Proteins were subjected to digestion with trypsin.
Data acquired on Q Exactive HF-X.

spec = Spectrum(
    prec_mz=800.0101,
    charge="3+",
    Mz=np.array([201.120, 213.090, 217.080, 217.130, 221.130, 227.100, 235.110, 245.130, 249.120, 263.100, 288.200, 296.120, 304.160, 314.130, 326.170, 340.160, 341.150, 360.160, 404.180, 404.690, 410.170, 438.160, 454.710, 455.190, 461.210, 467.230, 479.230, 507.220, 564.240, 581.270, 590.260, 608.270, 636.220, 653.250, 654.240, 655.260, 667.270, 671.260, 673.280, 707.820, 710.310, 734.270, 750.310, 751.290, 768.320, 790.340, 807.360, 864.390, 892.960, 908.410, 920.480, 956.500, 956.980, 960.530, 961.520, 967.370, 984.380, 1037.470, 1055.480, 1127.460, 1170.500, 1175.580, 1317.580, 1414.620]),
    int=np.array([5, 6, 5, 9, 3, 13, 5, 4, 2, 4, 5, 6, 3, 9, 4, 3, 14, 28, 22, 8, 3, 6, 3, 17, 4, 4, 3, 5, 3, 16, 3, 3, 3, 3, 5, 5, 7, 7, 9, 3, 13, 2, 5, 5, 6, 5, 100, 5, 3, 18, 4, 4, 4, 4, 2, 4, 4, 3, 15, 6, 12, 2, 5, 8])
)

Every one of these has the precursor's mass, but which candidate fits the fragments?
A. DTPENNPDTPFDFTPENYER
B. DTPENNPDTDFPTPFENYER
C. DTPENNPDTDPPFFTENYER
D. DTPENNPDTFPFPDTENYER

It is A, DTPENNPDTPFDFTPENYER. Series b and y, matched ions: 19 for A, 13 for B, 12 for C and 13 for D.

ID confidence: almost certain, 99%
Peak identities: 304.160 -> y2, 467.230 -> y3, 581.270 -> y4, 710.310 -> y5, 807.360 -> y6, 404.180 -> y6^2+, 908.410 -> y7, 454.710 -> y7^2+, 1055.480 -> y8, 1170.500 -> y9, 1317.580 -> y10, 1414.620 -> y11, 707.820 -> y11^2+, 864.390 -> y14^2+, 217.080 -> b2, 314.130 -> b3, 671.260 -> b6, 768.320 -> b7, 984.380 -> b9, 564.240 -> y4-17, 790.340 -> y6-17, 1037.470 -> y8-18, 296.120 -> b3-18, 653.250 -> b6-18, 654.240 -> b6-17, 750.310 -> b7-18, 751.290 -> b7-17, 967.370 -> b9-17, 245.130 -> int. PF, 263.100 -> int. FD, 410.170 -> int. FDF, 455.190 -> int. PENN, 507.220 -> int. PFDF, 608.270 -> int. PFDFT, 667.270 -> int. PENNPD, 673.280 -> int. PDTPFD